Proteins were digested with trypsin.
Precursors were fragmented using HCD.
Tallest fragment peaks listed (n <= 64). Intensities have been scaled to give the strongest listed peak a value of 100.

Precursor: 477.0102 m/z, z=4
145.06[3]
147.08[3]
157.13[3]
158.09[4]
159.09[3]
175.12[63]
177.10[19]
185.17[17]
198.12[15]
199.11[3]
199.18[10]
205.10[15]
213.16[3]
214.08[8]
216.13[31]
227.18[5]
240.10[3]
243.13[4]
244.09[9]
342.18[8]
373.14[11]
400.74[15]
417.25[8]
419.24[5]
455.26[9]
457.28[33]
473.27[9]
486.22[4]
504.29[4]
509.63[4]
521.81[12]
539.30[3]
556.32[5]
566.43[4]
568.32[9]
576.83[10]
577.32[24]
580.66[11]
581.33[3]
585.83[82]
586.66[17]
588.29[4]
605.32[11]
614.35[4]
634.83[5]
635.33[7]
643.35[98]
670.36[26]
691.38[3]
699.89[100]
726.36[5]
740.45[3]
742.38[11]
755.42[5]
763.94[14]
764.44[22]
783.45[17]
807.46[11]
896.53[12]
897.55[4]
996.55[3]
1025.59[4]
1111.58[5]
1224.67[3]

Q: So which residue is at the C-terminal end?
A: R, arginine.

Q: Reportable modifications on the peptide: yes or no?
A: No, none.

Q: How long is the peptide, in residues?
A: The peptide has 16 residues.

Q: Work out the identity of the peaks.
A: y1 +R (175.12), y3 +IE (417.25), y6^2 +INR (400.74), y7^2 +L (457.28), y8^2 +E (521.81), y9^2 +Q (585.83), y10^2 +D (643.35), y11^2 +I (699.89), y12^2 +K (763.94), y12^3 (509.63), y13^2 +S (807.46), y15^3 +GS (586.66), b2 +FG (205.10), y1-17 (158.09), y4-17 (556.32), y5-17 (670.36), y6-17 (783.45), y7-17 (896.53), y9-18^2 (576.83), y9-17^2 (577.32), y10-17^2 (634.83), y11-17^2 (691.38), y12-17^2 (755.42), a2 (177.10), int. GS (145.06), int. SK-18 (198.12), int. LI-28 (199.18), int. SK (216.13), int. LI (227.18), int. EL (243.13), int. DQ (244.09), int. DQE (373.14), int. IDQE (486.22), y12^2 isotope (764.44)

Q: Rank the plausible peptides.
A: FGSSKIDQELINRIER (prob. 0.99)

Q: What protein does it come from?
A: Tryptophan--tRNA ligase, cytoplasmic (WARS1, A0A9L0R368), residues 102 to 117.

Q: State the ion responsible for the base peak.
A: Identity of m/z 699.89: y11^2 - the last 11 residues (IDQELINRIER), charge 2+.

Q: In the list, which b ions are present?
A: b2.